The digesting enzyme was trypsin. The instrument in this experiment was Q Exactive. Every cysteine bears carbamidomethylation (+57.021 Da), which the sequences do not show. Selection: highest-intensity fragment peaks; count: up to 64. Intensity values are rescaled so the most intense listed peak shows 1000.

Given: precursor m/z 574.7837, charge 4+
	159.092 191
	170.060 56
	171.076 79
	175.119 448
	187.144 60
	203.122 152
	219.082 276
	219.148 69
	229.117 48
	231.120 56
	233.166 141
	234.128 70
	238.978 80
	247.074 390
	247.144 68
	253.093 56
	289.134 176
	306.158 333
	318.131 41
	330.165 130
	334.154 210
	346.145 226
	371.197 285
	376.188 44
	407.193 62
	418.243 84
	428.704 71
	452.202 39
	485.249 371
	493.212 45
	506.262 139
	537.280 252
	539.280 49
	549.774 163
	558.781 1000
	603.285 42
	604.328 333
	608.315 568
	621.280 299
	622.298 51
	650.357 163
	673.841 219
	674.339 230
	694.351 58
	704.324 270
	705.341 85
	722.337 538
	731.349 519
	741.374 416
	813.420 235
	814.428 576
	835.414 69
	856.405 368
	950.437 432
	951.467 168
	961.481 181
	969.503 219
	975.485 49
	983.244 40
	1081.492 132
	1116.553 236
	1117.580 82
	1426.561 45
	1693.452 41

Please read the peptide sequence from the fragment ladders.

The precursor at m/z 574.7837 with charge 4+ has a neutral mass of 2295.106 Da.

Reading from the C-terminal end, the y series starts at water plus a proton (19.018):
y1 175.119: +156.101 = R
y3 418.243: +243.124 = a gap that may be D + K, or R + S (this step gives no order)
y4 604.328: +186.085 = W
y5 741.374: +137.046 = H
y6 856.405: +115.031 = D
y7 969.503: +113.098 = L/I
y8 1116.553: +147.050 = F
Step from the last y ion to MH+: 1179.56 = an unread stretch

b-ion ladder, read starting at the N-terminus, from a single proton (1.007):
b ion 407.193: +406.186 = an unread stretch
b ion 506.262: +99.069 = V
b ion 621.280: +115.018 = D
b ion 722.337: +101.057 = T
b ion 835.414: +113.077 = L/I
b ion 950.437: +115.023 = D
b ion 1081.492: +131.055 = M

Across the two ladders, b 1081.492 to the complement of y 1116.553: 99.08 = V

Reading, N- to C-terminus: <406.186>VDTLDMVFLDHW<243.124>R (unresolved stretches are given as masses). Leu and Ile weigh the same, so both are written L.

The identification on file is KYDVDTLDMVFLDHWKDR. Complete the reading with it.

406.186: KYD, 406.185 by calculation
243.124: KD, 243.122 by calculation
Total: 2295.099 Da calculated, 2295.106 Da from the precursor.

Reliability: confident, 99%
Peak annotations: 558.781 is y8++; 608.315 is y9++; 722.337 is b6+; 731.349 is y11++; 175.119 is y1+; 950.437 is b8+; 741.374 is y5+; 247.074 is int DM; 485.249 is y7++; 856.405 is y6+; 604.328 is y4+; 621.280 is b5+; 371.197 is y5++; 219.082 is int DM-CO; 704.324 is b6-H2O+; 1116.553 is y8+; 674.339 is y10++ iso1; 346.145 is int DMV; 673.841 is y10++; 969.503 is y7+; 159.092 is W immonium; 951.467 is y7-H2O+; 549.774 is y8-H2O++; 506.262 is b4+; 1081.492 is b9+; 330.165 is int DTL; 418.243 is y3+; 428.704 is y6++; 219.148 is int VF-CO; 835.414 is b7+; 247.144 is int VF; 407.193 is b3+; 253.093 is int DH; 229.117 is int LD; 493.212 is int DMVF; 376.188 is int FLD; 603.285 is b5-H2O+